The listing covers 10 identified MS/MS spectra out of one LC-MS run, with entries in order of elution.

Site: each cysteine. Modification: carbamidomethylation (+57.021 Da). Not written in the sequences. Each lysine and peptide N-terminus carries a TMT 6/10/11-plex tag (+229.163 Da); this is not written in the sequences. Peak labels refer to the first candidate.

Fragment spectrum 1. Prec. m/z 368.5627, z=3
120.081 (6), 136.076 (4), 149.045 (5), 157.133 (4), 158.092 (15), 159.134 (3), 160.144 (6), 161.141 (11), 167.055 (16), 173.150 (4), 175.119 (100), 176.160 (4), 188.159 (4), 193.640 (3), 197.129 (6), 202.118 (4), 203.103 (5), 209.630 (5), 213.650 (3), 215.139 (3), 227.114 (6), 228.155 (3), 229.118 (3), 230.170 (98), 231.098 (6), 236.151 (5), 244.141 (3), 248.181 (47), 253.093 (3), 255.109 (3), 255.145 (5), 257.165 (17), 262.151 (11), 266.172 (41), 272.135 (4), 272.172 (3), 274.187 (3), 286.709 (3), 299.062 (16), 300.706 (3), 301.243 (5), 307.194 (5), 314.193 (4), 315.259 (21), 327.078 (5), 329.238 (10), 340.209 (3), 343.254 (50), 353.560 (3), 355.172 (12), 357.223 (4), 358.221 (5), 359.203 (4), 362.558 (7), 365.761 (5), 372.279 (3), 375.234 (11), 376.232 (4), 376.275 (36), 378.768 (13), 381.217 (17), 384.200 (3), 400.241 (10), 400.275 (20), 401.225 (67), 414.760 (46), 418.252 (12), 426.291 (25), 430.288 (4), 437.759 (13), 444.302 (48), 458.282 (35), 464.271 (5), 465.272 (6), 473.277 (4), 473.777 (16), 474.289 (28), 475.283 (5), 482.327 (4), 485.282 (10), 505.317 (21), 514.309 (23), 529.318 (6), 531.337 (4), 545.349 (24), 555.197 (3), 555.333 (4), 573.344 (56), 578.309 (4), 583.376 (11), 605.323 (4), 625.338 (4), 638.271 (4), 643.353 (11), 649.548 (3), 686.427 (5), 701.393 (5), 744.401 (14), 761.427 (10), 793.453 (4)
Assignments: 175.119 is y1 +R | 418.252 is y3 +SR | 209.630 is y3(2+) | 531.337 is y4 +I | 266.172 is y4(2+) | 761.427 is y6 +TE | 381.217 is y6(2+) | 343.254 is b1 +L | 444.302 is b2 +T | 573.344 is b3 +E | 686.427 is b4 +I | 158.092 is y1-NH3 | 314.193 is y2-NH3 | 400.241 is y3-H2O | 401.225 is y3-NH3 | 514.309 is y4-NH3 | 257.165 is y4-H2O(2+) | 643.353 is y5-NH3 | 744.401 is y6-NH3 | 426.291 is b2-H2O | 555.333 is b3-H2O | 315.259 is a1 | 545.349 is a3 | 362.558 is parent-H2O(3+) | 203.103 is int TE-CO | 231.098 is int TE | 244.141 is int SR | 357.223 is int ISR | 230.170 is cleaved tag
Candidates:
- LTEISRR, probability 95%
Chemical formula: C44[13C]4H87N14[15N]O14 | Organism: Homo sapiens | Measured neutral mass: 1102.666 Da

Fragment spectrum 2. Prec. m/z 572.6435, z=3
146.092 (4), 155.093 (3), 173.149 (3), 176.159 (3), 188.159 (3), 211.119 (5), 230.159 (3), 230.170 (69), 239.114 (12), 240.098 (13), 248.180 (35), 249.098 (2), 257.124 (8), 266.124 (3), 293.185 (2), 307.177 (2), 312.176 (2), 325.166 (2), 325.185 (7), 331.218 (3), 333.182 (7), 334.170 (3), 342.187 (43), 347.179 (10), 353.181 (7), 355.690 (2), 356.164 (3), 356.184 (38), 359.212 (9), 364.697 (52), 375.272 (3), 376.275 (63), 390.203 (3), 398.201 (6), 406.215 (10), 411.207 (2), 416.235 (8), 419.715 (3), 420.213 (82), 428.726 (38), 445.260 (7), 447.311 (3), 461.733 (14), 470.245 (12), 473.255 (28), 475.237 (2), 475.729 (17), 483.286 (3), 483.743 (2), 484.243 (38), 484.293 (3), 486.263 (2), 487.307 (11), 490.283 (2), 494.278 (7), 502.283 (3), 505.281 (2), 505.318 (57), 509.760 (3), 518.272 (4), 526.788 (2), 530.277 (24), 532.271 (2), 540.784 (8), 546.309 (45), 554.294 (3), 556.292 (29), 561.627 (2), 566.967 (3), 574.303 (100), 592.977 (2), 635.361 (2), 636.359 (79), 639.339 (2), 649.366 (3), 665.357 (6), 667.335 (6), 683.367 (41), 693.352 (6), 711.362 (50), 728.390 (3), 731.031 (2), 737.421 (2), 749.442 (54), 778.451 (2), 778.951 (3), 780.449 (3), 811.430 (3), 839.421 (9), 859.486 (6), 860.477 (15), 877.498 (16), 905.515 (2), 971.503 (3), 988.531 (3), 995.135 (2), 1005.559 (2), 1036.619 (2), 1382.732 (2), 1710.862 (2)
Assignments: 376.275 is y1 +K | 505.318 is y2 +E | 636.359 is y3 +M | 749.442 is y4 +L | 877.498 is y5 +Q | 1005.559 is y6 +Q | 359.212 is b1 +E | 416.235 is b2 +G | 473.255 is b3 +G | 574.303 is b4 +T | 711.362 is b5 +H | 356.184 is b5(2+) | 839.421 is b6 +Q | 420.213 is b6(2+) | 484.243 is b7(2+) +Q | 540.784 is b8(2+) +L | 487.307 is y2-H2O | 859.486 is y5-H2O | 860.477 is y5-NH3 | 988.531 is y6-NH3 | 494.278 is y6-H2O(2+) | 556.292 is b4-H2O | 693.352 is b5-H2O | 347.179 is b5-H2O(2+) | 411.207 is b6-H2O(2+) | 475.237 is b7-H2O(2+) | 475.729 is b7-NH3(2+) | 532.271 is b8-NH3(2+) | 331.218 is a1 | 445.260 is a3 | 546.309 is a4 | 683.367 is a5 | 811.430 is a6 | 566.967 is parent-NH3(3+) | 211.119 is int TH-CO | 239.114 is int TH | 257.124 is int QQ | 266.124 is int HQ | 230.170 is cleaved tag
Candidates:
- EGGTHQQLMEK, probability 99%
Chemical formula: C67[13C]8H124N18[15N]2O23S | Organism: Homo sapiens | Measured neutral mass: 1714.909 Da

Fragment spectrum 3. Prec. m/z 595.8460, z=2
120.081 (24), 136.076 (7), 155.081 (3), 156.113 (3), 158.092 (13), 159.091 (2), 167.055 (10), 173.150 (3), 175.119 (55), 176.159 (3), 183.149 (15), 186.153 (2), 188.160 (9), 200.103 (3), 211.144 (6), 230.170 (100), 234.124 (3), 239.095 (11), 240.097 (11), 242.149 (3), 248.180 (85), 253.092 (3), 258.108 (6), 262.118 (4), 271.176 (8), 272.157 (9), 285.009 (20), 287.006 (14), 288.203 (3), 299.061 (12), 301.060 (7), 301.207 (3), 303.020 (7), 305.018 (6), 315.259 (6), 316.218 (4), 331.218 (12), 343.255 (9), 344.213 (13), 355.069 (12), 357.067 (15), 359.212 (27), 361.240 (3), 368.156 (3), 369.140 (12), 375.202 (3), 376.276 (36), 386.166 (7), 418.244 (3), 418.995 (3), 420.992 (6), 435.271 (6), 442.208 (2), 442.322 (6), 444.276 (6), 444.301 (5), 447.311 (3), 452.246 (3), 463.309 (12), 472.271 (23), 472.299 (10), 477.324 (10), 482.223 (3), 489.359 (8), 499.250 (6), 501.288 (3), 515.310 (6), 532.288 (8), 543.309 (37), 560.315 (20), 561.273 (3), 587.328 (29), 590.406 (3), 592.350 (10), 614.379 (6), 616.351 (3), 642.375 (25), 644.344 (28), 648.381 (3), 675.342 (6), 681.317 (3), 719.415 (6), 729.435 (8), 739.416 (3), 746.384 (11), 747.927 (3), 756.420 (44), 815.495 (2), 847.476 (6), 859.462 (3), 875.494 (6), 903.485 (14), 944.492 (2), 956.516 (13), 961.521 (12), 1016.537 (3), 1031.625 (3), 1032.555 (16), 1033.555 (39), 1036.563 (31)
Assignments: 175.119 is y1 +R | 288.203 is y2 +L | 435.271 is y3 +F | 648.381 is y5 +VN | 719.415 is y6 +A | 847.476 is y7 +Q | 344.213 is b1 +N | 472.271 is b2 +Q | 543.309 is b3 +A | 642.375 is b4 +V | 756.420 is b5 +N | 903.485 is b6 +F | 158.092 is y1-NH3 | 271.176 is y2-NH3 | 418.244 is y3-NH3 | 532.288 is y4-NH3 | 316.218 is a1 | 444.276 is a2 | 515.310 is a3 | 614.379 is a4 | 875.494 is a6 | 587.328 is parent-NH3(2+) | 375.202 is int NFL | 120.081 is immonium F | 230.170 is cleaved tag
Candidates:
- NQAVNFLR, probability 99%
Chemical formula: C50[13C]4H88N15[15N]O14 | Organism: Homo sapiens | Measured neutral mass: 1189.677 Da

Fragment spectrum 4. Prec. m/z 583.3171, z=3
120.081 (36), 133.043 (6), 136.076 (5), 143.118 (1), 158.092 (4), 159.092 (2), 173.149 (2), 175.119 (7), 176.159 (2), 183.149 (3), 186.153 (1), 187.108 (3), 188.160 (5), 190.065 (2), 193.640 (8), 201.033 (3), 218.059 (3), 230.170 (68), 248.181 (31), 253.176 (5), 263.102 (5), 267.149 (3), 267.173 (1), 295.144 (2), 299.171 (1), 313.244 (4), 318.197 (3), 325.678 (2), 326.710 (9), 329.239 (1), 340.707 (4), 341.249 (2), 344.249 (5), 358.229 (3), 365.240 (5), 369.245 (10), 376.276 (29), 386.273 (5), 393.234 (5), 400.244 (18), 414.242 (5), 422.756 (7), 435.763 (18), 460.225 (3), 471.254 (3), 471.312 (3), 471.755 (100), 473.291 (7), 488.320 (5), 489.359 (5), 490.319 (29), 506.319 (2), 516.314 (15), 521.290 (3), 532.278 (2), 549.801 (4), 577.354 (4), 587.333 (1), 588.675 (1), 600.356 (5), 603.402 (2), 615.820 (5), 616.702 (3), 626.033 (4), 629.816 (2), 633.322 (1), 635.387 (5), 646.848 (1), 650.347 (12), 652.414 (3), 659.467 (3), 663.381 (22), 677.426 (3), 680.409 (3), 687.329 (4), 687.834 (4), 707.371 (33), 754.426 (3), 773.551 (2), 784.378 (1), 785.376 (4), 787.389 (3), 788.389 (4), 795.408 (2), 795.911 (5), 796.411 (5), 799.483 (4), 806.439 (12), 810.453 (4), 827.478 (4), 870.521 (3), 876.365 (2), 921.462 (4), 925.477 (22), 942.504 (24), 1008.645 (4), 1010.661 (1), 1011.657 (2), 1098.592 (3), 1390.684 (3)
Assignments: 376.276 is y1 +K | 490.319 is y2 +N | 650.347 is y3 +C | 325.678 is y3(2+) | 707.371 is y4 +G | 806.439 is y5 +V | 921.462 is y6 +D | 386.273 is b1 +R | 193.640 is b1(2+) | 267.173 is b2(2+) +F | 680.409 is b3 +F | 340.707 is b3(2+) | 827.478 is b4 +F | 414.242 is b4(2+) | 942.504 is b5 +D | 471.755 is b5(2+) | 521.290 is b6(2+) +V | 1098.592 is b7 +G | 549.801 is b7(2+) | 629.816 is b8(2+) +C | 473.291 is y2-NH3 | 633.322 is y3-NH3 | 516.314 is b2-NH3 | 663.381 is b3-NH3 | 810.453 is b4-NH3 | 925.477 is b5-NH3 | 652.414 is a3 | 799.483 is a4 | 190.065 is int GC-CO | 218.059 is int GC | 263.102 is int FD | 267.149 is int FF-CO | 295.144 is int FF | 120.081 is immonium F | 133.043 is immonium C(cam) | 230.170 is cleaved tag
Candidates:
- RFFFDVGCNK, probability 99%
Chemical formula: C75[13C]8H124N18[15N]2O19S | Organism: Homo sapiens | Measured neutral mass: 1746.929 Da

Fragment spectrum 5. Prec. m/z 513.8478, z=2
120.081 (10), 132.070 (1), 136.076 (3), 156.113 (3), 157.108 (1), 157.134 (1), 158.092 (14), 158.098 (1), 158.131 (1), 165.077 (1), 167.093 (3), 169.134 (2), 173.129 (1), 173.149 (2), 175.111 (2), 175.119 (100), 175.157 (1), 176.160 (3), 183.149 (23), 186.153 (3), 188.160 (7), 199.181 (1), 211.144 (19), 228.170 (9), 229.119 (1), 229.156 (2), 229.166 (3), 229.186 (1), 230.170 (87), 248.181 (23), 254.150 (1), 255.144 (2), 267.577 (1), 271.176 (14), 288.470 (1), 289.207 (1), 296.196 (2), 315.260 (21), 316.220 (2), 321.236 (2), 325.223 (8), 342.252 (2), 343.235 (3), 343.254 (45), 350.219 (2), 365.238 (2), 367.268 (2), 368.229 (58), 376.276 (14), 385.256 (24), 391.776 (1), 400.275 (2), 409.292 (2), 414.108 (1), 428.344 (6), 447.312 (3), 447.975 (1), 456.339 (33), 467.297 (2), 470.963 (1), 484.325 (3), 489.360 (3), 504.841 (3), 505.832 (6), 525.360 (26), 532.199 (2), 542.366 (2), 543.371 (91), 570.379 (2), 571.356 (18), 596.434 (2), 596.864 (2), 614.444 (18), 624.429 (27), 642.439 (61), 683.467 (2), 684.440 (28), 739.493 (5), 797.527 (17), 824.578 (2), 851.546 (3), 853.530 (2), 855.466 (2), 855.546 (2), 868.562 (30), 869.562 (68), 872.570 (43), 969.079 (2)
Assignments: 175.119 is y1 +R | 385.256 is y3 +PL | 484.325 is y4 +V | 571.356 is y5 +S | 684.440 is y6 +L | 343.254 is b1 +L | 456.339 is b2 +L | 543.371 is b3 +S | 642.439 is b4 +V | 739.493 is b5 +P | 157.108 is y1-H2O | 158.092 is y1-NH3 | 271.176 is y2-NH3 | 368.229 is y3-NH3 | 467.297 is y4-NH3 | 525.360 is b3-H2O | 624.429 is b4-H2O | 315.260 is a1 | 428.344 is a2 | 614.444 is a4 | 504.841 is parent-H2O(2+) | 183.149 is int PL-CO | 211.144 is int PL | 230.170 is cleaved tag
Candidates:
- LLSVPLR, probability 99%
Chemical formula: C45[13C]4H88N11[15N]O11 | Organism: Homo sapiens | Measured neutral mass: 1025.681 Da

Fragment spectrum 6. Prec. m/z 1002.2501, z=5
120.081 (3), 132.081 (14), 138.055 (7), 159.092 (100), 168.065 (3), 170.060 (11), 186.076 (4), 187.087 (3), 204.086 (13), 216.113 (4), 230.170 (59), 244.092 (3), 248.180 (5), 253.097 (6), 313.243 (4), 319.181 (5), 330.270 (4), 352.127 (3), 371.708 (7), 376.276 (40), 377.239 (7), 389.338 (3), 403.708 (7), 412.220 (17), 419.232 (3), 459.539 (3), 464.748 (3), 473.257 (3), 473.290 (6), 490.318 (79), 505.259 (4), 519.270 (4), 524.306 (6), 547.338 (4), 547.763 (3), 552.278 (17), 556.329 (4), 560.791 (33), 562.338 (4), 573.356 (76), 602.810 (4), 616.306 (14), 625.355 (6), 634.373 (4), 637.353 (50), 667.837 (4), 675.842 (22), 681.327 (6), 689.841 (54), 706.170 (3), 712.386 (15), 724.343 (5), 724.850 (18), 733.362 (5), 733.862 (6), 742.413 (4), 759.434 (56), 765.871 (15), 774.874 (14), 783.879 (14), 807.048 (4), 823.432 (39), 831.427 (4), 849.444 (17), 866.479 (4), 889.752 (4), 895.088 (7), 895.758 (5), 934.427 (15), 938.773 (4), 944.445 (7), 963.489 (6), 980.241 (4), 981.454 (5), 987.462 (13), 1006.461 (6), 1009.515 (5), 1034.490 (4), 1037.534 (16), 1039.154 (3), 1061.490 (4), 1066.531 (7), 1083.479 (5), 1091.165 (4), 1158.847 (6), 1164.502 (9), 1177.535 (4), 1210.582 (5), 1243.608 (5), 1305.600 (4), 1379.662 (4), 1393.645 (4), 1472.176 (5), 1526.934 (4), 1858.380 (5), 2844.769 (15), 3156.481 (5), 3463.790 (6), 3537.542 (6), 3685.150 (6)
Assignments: 376.276 is y1 +K | 490.318 is y2 +N | 637.353 is y3 +M(+15.99) | 319.181 is y3(2+) | 823.432 is y4 +W | 412.220 is y4(2+) | 1009.515 is y5 +W | 505.259 is y5(2+) | 1066.531 is y6 +G | 1210.582 is y8 +GS | 377.239 is b1 +F | 524.306 is b2 +F | 625.355 is b3 +T | 712.386 is b4 +S | 849.444 is b5 +H | 963.489 is b6 +N | 473.290 is y2-NH3 | 573.356 is y3-CH4SO | 759.434 is y4-CH4SO | 403.708 is y4-NH3(2+) | 473.257 is y5-CH4SO(2+) | 831.427 is b5-H2O | 634.373 is int KFE | 120.081 is immonium F | 159.092 is immonium W | 230.170 is cleaved tag
Candidates:
- FFTSHNGM(+15.99)QFSTWDNDNDKFEGNCAEQDGSGWWM(+15.99)NK, probability 90%
Chemical formula: C210[13C]12H311N54[15N]3O70S3 | Organism: Homo sapiens | Measured neutral mass: 5006.214 Da

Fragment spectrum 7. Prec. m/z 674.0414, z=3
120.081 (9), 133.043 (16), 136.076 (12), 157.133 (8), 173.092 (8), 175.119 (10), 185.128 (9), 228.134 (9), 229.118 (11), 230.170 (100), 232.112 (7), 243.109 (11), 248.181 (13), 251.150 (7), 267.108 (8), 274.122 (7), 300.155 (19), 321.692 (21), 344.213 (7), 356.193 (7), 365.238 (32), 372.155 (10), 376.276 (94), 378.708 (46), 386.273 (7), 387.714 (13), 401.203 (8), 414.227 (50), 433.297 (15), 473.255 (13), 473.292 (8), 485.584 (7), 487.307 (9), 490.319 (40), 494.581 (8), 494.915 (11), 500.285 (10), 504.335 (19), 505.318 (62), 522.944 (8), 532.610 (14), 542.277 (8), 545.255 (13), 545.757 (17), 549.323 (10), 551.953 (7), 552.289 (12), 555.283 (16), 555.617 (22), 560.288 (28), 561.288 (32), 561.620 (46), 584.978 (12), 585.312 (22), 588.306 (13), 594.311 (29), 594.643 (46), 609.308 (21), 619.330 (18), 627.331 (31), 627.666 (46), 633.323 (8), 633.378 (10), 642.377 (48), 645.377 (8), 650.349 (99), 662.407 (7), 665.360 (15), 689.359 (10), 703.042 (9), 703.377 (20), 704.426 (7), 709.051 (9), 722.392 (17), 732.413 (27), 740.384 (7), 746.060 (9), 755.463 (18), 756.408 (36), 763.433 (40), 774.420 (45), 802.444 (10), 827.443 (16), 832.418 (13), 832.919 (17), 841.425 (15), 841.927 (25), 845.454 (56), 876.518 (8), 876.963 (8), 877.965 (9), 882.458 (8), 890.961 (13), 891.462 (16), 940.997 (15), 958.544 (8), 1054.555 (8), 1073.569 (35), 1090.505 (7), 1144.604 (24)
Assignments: 376.276 is y1 +K | 490.319 is y2 +N | 650.349 is y3 +C | 763.433 is y4 +I | 876.518 is y5 +L | 344.213 is b1 +N | 473.255 is b2 +E | 560.288 is b3 +S | 774.420 is b5 +LT | 845.454 is b6 +A | 958.544 is b7 +L | 1073.569 is b8 +D | 1144.604 is b9 +A | 473.292 is y2-NH3 | 633.323 is y3-NH3 | 542.277 is b3-H2O | 756.408 is b5-H2O | 827.443 is b6-H2O | 300.155 is int ALD | 401.203 is int TALD | 133.043 is immonium C(cam) | 230.170 is cleaved tag
Candidates:
- NESLTALDALICNK, probability 99%
Chemical formula: C81[13C]8H152N20[15N]2O28S | Organism: Homo sapiens | Measured neutral mass: 2019.102 Da

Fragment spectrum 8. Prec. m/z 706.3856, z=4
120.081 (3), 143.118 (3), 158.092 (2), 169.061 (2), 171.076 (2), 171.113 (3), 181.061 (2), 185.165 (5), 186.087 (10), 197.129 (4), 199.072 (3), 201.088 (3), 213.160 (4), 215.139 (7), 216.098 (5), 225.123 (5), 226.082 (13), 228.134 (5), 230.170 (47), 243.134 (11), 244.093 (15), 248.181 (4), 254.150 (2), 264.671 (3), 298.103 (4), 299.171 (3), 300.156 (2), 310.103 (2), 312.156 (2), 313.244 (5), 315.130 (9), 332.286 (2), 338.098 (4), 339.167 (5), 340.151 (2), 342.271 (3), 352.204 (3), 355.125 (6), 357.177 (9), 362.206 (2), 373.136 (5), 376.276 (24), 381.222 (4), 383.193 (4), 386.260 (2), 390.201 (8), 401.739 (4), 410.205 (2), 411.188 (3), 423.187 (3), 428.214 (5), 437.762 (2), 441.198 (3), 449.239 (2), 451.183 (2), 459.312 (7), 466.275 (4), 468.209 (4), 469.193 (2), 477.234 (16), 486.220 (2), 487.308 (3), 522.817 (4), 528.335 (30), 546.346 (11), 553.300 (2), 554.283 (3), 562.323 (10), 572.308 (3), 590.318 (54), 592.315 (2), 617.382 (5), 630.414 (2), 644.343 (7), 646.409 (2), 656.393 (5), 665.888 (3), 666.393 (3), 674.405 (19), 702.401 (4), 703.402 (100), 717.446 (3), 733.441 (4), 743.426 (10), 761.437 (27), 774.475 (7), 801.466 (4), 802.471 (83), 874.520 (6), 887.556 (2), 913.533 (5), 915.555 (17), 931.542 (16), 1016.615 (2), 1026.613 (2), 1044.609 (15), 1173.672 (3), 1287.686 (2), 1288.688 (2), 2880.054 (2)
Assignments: 376.276 is y1 +K | 390.201 is b1 +C | 477.234 is b2 +S | 590.318 is b3 +L | 703.402 is b4 +L | 802.471 is b5 +V | 915.555 is b6 +L | 1287.686 is b9 +ENE | 459.312 is y2-CH4SO | 546.346 is y3-CH4SO | 617.382 is y4-CH4SO | 674.405 is y5-CH4SO | 761.437 is y6-CH4SO | 874.520 is y7-CH4SO | 931.542 is y8-CH4SO | 1173.672 is y10-CH4SO | 572.308 is b3-H2O | 362.206 is a1 | 449.239 is a2 | 562.323 is a3 | 774.475 is a5 | 887.556 is a6 | 143.118 is int LG-CO | 158.092 is int NA-CO | 171.113 is int LG | 185.165 is int LV-CO | 186.087 is int NA | 201.088 is int AE | 213.160 is int LV | 215.139 is int LE-CO | 216.098 is int SGA | 225.123 is int LE-H2O | 226.082 is int EN-H2O | 228.134 is int LN | 243.134 is int LE | 244.093 is int EN | 299.171 is int LNA | 300.156 is int ELG | 315.130 is int NAE | 339.167 is int LEN-H2O | 355.125 is int ENE-H2O | 357.177 is int LEN | 373.136 is int ENE | 428.214 is int ELNA | 486.220 is int LENE | 230.170 is cleaved tag | 1288.688 is b9 iso1
Candidates:
- CSLLVLENELNAELGLSGASM(+15.99)K, probability 90%
Chemical formula: C115[13C]8H210N28[15N]2O40S2 | Organism: Homo sapiens | Measured neutral mass: 2821.513 Da

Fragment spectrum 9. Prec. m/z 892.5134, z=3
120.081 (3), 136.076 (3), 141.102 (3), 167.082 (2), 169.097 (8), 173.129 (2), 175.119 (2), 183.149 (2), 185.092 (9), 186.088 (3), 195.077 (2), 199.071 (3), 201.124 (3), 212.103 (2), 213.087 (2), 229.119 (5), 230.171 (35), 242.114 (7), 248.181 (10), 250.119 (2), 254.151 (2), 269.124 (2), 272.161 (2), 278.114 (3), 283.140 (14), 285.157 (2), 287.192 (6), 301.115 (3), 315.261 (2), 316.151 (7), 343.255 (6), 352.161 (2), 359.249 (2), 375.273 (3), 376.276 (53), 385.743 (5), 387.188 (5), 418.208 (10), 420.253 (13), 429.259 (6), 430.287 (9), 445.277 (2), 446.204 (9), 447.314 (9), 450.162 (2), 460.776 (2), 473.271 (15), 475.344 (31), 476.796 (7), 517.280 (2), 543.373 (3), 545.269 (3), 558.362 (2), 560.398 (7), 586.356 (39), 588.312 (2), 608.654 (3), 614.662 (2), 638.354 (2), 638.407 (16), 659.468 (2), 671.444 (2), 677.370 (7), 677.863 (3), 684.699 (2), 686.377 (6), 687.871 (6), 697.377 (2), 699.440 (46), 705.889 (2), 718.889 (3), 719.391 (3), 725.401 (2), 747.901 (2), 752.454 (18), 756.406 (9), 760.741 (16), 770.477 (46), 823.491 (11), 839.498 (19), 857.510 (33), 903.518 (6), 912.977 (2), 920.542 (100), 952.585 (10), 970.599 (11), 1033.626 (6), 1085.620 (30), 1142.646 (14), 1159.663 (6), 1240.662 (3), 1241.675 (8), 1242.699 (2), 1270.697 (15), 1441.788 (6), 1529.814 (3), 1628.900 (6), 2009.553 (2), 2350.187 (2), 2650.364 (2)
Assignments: 376.276 is y1 +K | 475.344 is y2 +V | 638.407 is y3 +Y | 752.454 is y4 +N | 823.491 is y5 +A | 920.542 is y6 +P | 460.776 is y6(2+) | 1033.626 is y7 +I | 287.192 is b1 +G | 473.271 is b2 +W | 586.356 is b3 +L | 699.440 is b4 +L | 770.477 is b5 +A | 857.510 is b6 +S | 970.599 is b7 +L | 1085.620 is b8 +D | 1142.646 is b9 +G | 1270.697 is b10 +Q | 1529.814 is b13 +TTG | 359.249 is y1-NH3 | 903.518 is y6-NH3 | 839.498 is b6-H2O | 952.585 is b7-H2O | 445.277 is a2 | 558.362 is a3 | 671.444 is a4 | 1242.699 is a10 | 141.102 is int PA-CO | 169.097 is int PA | 173.129 is int SL-CO | 186.088 is int GQ | 201.124 is int SL | 229.119 is int LD | 250.119 is int NY-CO | 254.151 is int LAS-H2O | 272.161 is int LAS | 278.114 is int NY | 283.140 is int PAN | 301.115 is int DGQ | 316.151 is int SLD | 387.188 is int ASLD | 446.204 is int PANY | 545.269 is int PANYV | 136.076 is immonium Y | 230.171 is cleaved tag
Candidates:
- GWLLASLDGQTTGLIPANYVK, probability 99%
Chemical formula: C118[13C]8H201N27[15N]2O34 | Organism: Homo sapiens | Measured neutral mass: 2674.518 Da

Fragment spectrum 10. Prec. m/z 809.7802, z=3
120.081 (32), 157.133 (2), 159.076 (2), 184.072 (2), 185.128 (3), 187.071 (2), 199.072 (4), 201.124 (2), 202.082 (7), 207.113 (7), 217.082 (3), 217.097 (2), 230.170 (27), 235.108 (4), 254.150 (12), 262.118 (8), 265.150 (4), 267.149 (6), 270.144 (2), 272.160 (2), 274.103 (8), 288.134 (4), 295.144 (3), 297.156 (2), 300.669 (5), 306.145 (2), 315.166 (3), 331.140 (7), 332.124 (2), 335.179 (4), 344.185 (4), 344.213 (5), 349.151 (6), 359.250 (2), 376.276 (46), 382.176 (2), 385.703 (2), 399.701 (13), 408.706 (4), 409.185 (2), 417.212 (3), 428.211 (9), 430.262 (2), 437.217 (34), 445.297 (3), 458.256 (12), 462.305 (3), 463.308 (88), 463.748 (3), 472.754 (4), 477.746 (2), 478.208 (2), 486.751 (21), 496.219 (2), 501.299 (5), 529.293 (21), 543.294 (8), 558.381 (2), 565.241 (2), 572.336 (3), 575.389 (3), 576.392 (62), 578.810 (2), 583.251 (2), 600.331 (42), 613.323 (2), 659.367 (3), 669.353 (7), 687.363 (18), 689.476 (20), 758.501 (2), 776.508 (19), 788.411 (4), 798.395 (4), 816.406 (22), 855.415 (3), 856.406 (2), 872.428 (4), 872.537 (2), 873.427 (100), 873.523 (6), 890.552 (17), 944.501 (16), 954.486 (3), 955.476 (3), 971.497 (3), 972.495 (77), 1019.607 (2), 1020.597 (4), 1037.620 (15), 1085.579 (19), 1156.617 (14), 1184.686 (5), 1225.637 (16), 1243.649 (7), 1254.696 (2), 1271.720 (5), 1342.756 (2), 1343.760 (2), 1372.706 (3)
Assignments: 376.276 is y1 +K | 463.308 is y2 +S | 576.392 is y3 +L | 689.476 is y4 +L | 776.508 is y5 +S | 890.552 is y6 +N | 1037.620 is y7 +F | 1184.686 is y8 +F | 1271.720 is y9 +S | 1342.756 is y10 +A | 344.213 is b1 +N | 458.256 is b2 +N | 529.293 is b3 +A | 600.331 is b4 +A | 687.363 is b5 +S | 816.406 is b6 +E | 873.427 is b7 +G | 972.495 is b8 +V | 1085.579 is b9 +L | 1156.617 is b10 +A | 1243.649 is b11 +S | 359.250 is y1-NH3 | 445.297 is y2-H2O | 558.381 is y3-H2O | 758.501 is y5-H2O | 872.537 is y6-H2O | 873.523 is y6-NH3 | 1019.607 is y7-H2O | 1020.597 is y7-NH3 | 1254.696 is y9-NH3 | 669.353 is b5-H2O | 798.395 is b6-H2O | 855.415 is b7-H2O | 856.406 is b7-NH3 | 954.486 is b8-H2O | 955.476 is b8-NH3 | 1225.637 is b11-H2O | 1372.706 is b12-H2O | 430.262 is a2 | 501.299 is a3 | 572.336 is a4 | 659.367 is a5 | 788.411 is a6 | 944.501 is a8 | 157.133 is int LA-CO | 159.076 is int AS | 184.072 is int NS-H2O | 185.128 is int LA | 187.071 is int EG | 199.072 is int SE-H2O | 201.124 is int SL | 202.082 is int NS | 207.113 is int SF-CO | 217.082 is int SE | 217.097 is int SF-H2O | 235.108 is int SF | 254.150 is int LAS-H2O | 262.118 is int FN | 267.149 is int FF-CO | 272.160 is int LAS | 274.103 is int SEG | 288.134 is int ASF-H2O | 295.144 is int FF | 297.156 is int NSL-H2O | 306.145 is int ASF | 315.166 is int NSL | 331.140 is int FNS-H2O | 349.151 is int FNS | 382.176 is int SFF | 409.185 is int FFN | 496.219 is int SFFN | 120.081 is immonium F | 230.170 is cleaved tag | 1343.760 is y10 iso1
Candidates:
- NNAASEGVLASFFNSLLSK, probability 99%
Chemical formula: C103[13C]8H177N25[15N]2O33 | Organism: Homo sapiens | Measured neutral mass: 2426.319 Da

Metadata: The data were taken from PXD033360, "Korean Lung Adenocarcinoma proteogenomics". The sample was prepared from Homo sapiens. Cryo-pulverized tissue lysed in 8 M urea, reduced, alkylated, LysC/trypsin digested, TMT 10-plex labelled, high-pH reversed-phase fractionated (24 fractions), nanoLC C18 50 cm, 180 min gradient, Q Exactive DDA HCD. Sample details: material: lung tissue; clinical group: never-smoker lung adenocarcinoma without EGFR or ALK alteration; extract: tryptic peptides, high-pH reversed-phase fraction, global proteome; fraction: 3. Digested with trypsin. The peptide ions were fragmented by HCD; the mass spectrometer was Q Exactive.